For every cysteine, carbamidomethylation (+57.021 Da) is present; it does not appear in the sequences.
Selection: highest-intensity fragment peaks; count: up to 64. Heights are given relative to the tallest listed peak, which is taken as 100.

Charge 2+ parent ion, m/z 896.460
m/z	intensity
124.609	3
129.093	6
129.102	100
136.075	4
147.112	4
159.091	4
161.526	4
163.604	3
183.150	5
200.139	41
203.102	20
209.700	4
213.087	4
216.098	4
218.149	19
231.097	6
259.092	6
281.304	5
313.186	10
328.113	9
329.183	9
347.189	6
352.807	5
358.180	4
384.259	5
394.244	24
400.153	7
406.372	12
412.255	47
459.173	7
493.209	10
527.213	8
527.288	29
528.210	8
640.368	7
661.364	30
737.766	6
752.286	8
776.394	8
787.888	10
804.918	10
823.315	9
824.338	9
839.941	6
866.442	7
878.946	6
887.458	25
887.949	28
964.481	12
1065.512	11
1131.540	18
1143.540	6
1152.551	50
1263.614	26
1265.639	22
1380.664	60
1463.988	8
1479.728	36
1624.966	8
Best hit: [Acetyl]-AAKVDLSTSTDWKEAK
Conf.: very strong, 99%
Alternatives: n/a
Modifications: acetylation on the N-terminus; Theoretical neutral mass: 1790.9050 Da; Matched intensity: 72%; Backbone bonds with an ion: 12 of 15; Protein's organism: Homo sapiens
Interpreted peaks: y1 (147.112) | y2 (218.149) | y3 (347.189) | y5 (661.364) | y6 (776.394) | y8 (964.481) | y9 (1065.512) | y10 (1152.551) | y11 (1265.639) | y12 (1380.664) | y13 (1479.728) | y15 2+ (839.941) | b3 (313.186) | b4 (412.255) | b5 (527.288) | b6 (640.368) | b11 (1131.540) | b14 2+ (787.888) | y1-H2O (129.102) | y2-H2O (200.139) | y3-H2O (329.183) | b4-H2O (394.244) | a4 (384.259) | prec-H2O 2+ (887.458) | prec-NH3 2+ (887.949) | W immonium (159.091)

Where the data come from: The sample was obtained from Homo sapiens. Fragmentation type: HCD.